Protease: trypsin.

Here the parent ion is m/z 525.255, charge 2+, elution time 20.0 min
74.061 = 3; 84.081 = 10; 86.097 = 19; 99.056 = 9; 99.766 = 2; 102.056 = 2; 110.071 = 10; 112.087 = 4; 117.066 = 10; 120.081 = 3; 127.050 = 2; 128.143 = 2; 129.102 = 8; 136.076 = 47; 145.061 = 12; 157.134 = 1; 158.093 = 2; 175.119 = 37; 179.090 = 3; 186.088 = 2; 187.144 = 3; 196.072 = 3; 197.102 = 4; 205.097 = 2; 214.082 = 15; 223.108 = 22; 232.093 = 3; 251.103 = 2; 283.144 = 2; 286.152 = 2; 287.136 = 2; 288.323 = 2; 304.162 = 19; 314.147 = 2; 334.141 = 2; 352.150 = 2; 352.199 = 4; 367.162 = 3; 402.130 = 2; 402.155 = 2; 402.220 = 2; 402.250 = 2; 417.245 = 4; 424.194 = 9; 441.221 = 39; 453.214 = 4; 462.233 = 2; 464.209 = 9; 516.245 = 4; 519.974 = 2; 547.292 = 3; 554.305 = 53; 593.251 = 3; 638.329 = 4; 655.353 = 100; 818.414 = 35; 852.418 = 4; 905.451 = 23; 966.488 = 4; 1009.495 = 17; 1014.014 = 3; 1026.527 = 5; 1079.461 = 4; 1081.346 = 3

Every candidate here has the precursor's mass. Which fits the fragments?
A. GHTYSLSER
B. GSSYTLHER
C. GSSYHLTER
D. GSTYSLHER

Best fit: B
Matched b and y fragment ions: 2 for A, 9 for B, 7 for C and 6 for D.

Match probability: 99%
Assignments: [(74.061, "immonium T"), (86.097, "immonium L/I"), (102.056, "immonium E"), (110.071, "immonium H"), (112.087, "immonium R-17"), (117.066, "a2"), (127.050, "b2-18"), (136.076, "immonium Y"), (145.061, "b2"), (158.093, "y1-17"), (175.119, "y1"), (214.082, "b3-18"), (223.108, "int SY-28"), (232.093, "b3"), (251.103, "int SY"), (286.152, "y2-18"), (287.136, "y2-17"), (304.162, "y2"), (334.141, "int SYT-18"), (352.150, "int SYT"), (352.199, "int TLH"), (424.194, "y3-17"), (441.221, "y3"), (516.245, "precursor-18^2+"), (554.305, "y4"), (638.329, "y5-17"), (655.353, "y5"), (818.414, "y6"), (905.451, "y7")]